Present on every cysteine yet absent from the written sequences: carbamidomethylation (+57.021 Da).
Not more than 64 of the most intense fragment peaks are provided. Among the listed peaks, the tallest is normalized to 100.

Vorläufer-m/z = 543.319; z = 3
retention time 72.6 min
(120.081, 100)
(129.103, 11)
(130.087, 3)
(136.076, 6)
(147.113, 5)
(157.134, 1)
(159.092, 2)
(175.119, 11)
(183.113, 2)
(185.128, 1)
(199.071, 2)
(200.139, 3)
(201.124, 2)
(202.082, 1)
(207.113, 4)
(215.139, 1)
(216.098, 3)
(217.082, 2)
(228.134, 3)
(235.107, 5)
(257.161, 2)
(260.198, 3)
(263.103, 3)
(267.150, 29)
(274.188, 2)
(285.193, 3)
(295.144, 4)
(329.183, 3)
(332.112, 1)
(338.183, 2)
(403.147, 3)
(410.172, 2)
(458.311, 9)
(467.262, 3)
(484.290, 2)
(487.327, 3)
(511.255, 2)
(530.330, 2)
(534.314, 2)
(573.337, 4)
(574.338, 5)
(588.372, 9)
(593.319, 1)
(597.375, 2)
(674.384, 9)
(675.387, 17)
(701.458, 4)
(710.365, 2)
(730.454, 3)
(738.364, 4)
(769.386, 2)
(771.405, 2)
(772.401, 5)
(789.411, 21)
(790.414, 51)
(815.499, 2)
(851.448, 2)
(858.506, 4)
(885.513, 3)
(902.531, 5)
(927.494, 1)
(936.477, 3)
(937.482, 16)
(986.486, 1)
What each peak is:
129.103 → y1-H2O+
588.372 → y5+
902.531 → y8+
147.113 → y1+
701.458 → y6+
130.087 → y1-NH3+
487.327 → y4+
467.262 → b4-NH3+
885.513 → y8-NH3+
260.198 → y2+
484.290 → b4+
815.499 → y7+
597.375 → b5+
927.494 → b8+
Best candidate: LKQNLESNLTNLIK
Assignment confidence: 90%
Modified residues: none; Monoisotopic mass: 1626.9305 Da; Backbone bonds with an ion: 9 of 13; Source protein: E3 ubiquitin-protein ligase Midline-1 (MID1, O15344); Order not fixed by the main ion series: L1-N4, N11-L12

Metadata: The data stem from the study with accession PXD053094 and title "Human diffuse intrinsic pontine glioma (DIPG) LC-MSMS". Sample species: Homo sapiens. Conditions of this sample: material: anti-Flag immunoprecipitate from whole-cell lysate; extract: Flag affinity pull-down, SDS-PAGE gel bands. Cleaved with trypsin. Peptides were fragmented with HCD and the spectra were recorded on Q Exactive HF.